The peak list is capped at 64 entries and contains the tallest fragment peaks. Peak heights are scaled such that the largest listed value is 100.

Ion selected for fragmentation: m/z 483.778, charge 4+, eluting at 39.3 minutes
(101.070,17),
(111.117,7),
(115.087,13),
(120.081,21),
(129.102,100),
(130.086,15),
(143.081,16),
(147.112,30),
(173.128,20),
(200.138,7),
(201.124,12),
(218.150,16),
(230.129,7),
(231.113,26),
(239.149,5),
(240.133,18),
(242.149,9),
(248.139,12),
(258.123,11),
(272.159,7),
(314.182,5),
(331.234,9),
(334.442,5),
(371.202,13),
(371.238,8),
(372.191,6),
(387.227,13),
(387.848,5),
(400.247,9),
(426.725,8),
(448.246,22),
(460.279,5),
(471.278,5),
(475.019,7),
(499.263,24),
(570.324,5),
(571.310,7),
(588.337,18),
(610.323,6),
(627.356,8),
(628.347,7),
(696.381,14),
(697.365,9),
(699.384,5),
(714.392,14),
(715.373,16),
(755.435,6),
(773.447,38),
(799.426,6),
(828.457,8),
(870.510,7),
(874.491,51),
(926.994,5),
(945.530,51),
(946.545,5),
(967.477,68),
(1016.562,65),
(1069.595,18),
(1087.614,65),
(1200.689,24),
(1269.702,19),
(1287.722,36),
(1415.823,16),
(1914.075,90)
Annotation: 147.112 -> y1 +K, 218.150 -> y2 +A, 331.234 -> y3 +L, 460.279 -> y4 +E, 588.337 -> y5 +Q, 773.447 -> y7 +GK, 387.227 -> y7 2+, 874.491 -> y8 +T, 945.530 -> y9 +A, 1016.562 -> y10 +A, 1087.614 -> y11 +A, 1200.689 -> y12 +L, 1287.722 -> y13 +S, 1415.823 -> y14 +K, 129.102 -> y1-H2O, 130.086 -> y1-NH3, 200.138 -> y2-H2O, 201.124 -> y2-NH3, 570.324 -> y5-H2O, 571.310 -> y5-NH3, 755.435 -> y7-H2O, 1069.595 -> y11-H2O, 1269.702 -> y13-H2O, 258.123 -> b2-H2O, 371.202 -> b3-H2O, 372.191 -> b3-NH3, 499.263 -> b4-H2O, 627.356 -> b5-H2O, 628.347 -> b5-NH3, 314.182 -> b5-H2O 2+, 714.392 -> b6-H2O, 715.373 -> b6-NH3, 828.457 -> b7-NH3, 101.070 -> a1, 248.139 -> a2, 115.087 -> int(AA-CO), 143.081 -> int(AA), 242.149 -> int(LQ), 272.159 -> int(SLA), 120.081 -> imm. F
Rank 1: QFLQKSLAAATGKQELAK
How sure: confident, 99%
Theoretical neutral mass: 1931.0840 Da; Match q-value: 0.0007; Organism: Mus musculus

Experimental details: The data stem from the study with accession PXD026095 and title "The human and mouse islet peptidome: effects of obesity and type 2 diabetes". The study's record names Homo sapiens and Mus musculus. The study characterises the peptidome of human and mouse pancreatic islets and how obesity and type 2 diabetes affect it, including how much GLP-1 islets make. Islets from high fat diet and chow-fed mice and from nondiabetic and type 2 diabetic donors were compared, together with sorted mouse alpha, beta and delta cells, mouse islet incubation supernatants and plasma from diabetic and control subjects. The peptides were measured without protease digestion. MS instrument: Q Exactive.